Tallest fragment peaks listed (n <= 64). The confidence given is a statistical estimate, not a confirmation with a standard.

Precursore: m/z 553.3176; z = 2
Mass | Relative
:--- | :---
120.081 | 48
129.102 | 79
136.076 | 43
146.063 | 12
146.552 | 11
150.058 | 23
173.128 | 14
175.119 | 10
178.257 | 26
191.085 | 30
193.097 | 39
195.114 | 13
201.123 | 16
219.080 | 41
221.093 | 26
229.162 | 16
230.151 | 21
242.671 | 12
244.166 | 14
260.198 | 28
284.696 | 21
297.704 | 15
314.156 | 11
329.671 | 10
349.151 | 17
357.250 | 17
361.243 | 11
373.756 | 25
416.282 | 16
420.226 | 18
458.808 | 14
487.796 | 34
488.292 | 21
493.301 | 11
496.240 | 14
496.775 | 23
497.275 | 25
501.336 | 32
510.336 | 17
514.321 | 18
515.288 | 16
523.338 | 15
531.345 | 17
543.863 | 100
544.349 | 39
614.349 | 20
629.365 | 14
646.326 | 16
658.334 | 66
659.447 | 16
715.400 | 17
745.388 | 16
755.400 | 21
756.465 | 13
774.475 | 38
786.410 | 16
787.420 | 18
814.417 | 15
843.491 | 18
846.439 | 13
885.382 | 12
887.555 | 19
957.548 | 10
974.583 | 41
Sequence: MSIDKAVTKL
Conf.: 99%
Calculated mass: 1104.6213 Da | Error: -0.6 ppm | Bonds covered: 8 of 9 | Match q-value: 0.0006 | Protein's organism: Homo sapiens | Observed mass: 1104.621 Da | Stretches of unproven order: K9-L10
Interpreted peaks: 191.085 (a2); 219.080 (b2); 260.198 (y2); 314.156 (b3-H2O); 361.243 (y3); 487.796 (y9 2+); 514.321 (y5-NH3); 531.345 (y5); 646.326 (b6); 659.447 (y6); 745.388 (b7); 756.465 (y7-H2O); 774.475 (y7); 846.439 (b8); 887.555 (y8); 957.548 (y9-NH3); 974.583 (y9)

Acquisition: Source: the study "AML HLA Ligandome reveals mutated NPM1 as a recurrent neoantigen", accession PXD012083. Sample from Homo sapiens. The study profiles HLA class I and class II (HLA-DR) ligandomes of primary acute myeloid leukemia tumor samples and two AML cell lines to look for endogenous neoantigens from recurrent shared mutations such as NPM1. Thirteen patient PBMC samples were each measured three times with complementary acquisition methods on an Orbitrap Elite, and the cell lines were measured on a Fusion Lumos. Sample conditions: clinical group: acute myeloid leukemia; extract: HLA-bound peptides (immunoprecipitation). Digestion: none; peptides measured without protease treatment. Frag. method: HCD.